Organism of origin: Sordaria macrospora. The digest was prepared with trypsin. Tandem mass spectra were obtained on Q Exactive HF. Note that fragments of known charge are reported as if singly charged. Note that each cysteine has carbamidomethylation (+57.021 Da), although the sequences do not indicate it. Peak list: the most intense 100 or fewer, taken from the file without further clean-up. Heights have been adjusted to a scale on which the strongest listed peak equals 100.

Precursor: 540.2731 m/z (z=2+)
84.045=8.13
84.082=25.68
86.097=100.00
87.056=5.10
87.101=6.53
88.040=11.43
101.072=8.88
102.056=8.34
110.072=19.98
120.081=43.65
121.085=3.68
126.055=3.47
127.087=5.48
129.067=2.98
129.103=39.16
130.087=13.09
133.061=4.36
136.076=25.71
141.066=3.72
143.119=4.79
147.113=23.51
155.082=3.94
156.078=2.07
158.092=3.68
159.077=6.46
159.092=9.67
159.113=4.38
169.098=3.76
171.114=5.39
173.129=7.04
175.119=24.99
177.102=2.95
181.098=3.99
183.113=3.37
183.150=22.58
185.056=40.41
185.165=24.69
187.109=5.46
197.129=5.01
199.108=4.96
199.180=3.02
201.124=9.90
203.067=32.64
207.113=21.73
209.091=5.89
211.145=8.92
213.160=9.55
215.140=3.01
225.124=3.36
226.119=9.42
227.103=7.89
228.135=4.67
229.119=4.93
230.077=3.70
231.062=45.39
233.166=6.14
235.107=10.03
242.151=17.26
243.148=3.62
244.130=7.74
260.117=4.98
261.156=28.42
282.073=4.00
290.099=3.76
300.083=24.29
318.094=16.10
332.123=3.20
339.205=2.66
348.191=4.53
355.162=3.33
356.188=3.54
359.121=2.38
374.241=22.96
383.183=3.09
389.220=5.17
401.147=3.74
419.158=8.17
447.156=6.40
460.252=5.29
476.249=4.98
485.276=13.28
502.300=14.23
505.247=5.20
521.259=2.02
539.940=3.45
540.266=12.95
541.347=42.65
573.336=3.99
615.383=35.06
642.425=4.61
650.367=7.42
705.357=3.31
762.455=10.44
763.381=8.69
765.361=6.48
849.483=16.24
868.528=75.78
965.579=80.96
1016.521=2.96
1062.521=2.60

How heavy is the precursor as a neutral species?
1078.532 Da, where the mass equals 2 times (m/z − 1.00728).

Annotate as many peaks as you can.
* 84.045 = immonium Q-NH3
* 84.082 = immonium K-NH3
* 86.097 = immonium L/I
* 87.056 = immonium N
* 87.101 = immonium L/I iso1
* 88.040 = a1
* 101.072 = immonium Q
* 120.081 = immonium F
* 121.085 = immonium F iso1
* 129.103 = y1-H2O
* 130.087 = y1-NH3
* 147.113 = y1
* 203.067 = a2
* 231.062 = b2
* 243.148 = y2-H2O
* 244.130 = y2-NH3
* 261.156 = y2
* 290.099 = a3
* 300.083 = b3-H2O
* 318.094 = b3
* 348.191 = int(SFL)
* 374.241 = y3
* 389.220 = int(FLQ)
* 447.156 = b4-H2O
* 476.249 = int(SFLQ)
* 485.276 = y4-NH3
* 502.300 = y4
* 615.383 = y5
* 762.455 = y6
* 849.483 = y7

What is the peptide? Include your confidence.
DDSFLQLNK (99%)

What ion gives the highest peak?
The peak at m/z 86.097 belongs to immonium L/I, i.e. the immonium ion of leucine or isoleucine.

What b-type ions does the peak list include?
b2 and b3.